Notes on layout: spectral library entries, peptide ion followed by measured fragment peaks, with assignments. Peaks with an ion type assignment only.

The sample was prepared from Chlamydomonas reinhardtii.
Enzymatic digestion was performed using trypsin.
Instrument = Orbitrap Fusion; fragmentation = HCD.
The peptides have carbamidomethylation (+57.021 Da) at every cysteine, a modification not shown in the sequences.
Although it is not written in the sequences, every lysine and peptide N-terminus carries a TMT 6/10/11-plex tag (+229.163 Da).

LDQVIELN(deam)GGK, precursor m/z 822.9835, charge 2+
230.171 28 whole tag
315.260 8 a1
343.162 2 int DQV
343.255 14 b1
376.277 6 y1
433.298 7 y2
458.282 52 b2
490.320 100 y3
558.345 5 a3
586.341 30 b3
588.320 3 y4-NH3
605.347 49 y4
657.416 13 a4
685.410 40 b4
718.432 25 y5
798.495 27 b5
813.981 17 p-H2O^2
829.466 3 y6-H2O
847.473 23 y6
899.540 4 a6
927.537 38 b6
960.559 25 y7
1012.633 2 a7
1040.622 22 b7
1059.629 9 y8
1155.649 42 b8
1169.671 2 y9-H2O
1170.660 5 y9-NH3
1187.688 13 y9
1212.674 2 b9
1302.710 8 y10
Reliability: firm

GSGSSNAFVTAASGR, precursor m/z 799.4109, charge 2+
120.081 10 immonium F
158.092 6 y1-NH3
175.119 14 y1
230.171 23 whole tag
287.192 10 b1
302.145 12 y3-NH3
319.172 7 y3
373.184 5 y4-NH3
374.223 9 b2
390.209 6 y4
431.247 6 b3
461.251 6 y5
490.284 6 a4
518.277 8 b4
545.271 5 y6-NH3
562.295 28 y6
605.313 6 b5
661.364 11 y7
719.354 19 b6
762.400 8 a7
790.401 100 b7
808.430 14 y8
879.469 11 y9
909.462 7 a8
937.460 46 b8
993.511 11 y10
1019.499 12 b9-NH3
1036.526 30 b9
1080.548 11 y11
1119.566 5 b10-H2O
1137.572 15 b10
1167.581 10 y12
1208.611 10 b11
1224.595 13 y13
1279.644 10 b12
1311.632 14 y14
Reliability: firm